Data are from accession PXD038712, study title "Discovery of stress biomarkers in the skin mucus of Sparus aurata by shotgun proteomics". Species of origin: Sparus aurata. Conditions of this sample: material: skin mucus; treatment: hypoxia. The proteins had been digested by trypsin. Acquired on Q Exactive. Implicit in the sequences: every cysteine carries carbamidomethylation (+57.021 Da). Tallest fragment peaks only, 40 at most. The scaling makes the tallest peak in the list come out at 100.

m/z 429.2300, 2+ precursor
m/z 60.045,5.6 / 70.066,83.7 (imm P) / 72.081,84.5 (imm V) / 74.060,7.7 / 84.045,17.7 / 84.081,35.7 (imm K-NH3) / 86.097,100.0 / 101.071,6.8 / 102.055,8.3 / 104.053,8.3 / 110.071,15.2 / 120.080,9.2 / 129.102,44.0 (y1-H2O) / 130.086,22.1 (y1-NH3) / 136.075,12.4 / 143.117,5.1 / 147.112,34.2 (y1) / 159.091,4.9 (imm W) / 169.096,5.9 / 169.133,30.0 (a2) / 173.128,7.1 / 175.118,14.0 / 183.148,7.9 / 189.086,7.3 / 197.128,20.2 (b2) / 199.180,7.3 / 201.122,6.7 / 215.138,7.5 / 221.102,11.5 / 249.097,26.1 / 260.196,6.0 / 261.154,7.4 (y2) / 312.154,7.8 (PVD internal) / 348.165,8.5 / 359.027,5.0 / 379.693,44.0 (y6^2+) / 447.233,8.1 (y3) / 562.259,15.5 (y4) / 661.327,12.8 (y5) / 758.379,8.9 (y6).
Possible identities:
* VPVDWNK [90%]
* (pyro)-QHVYSLK [5%]
Different peptides fit this precursor.
Modified residues: none | Matched intensity: 59% | Bonds covered: 6 of 6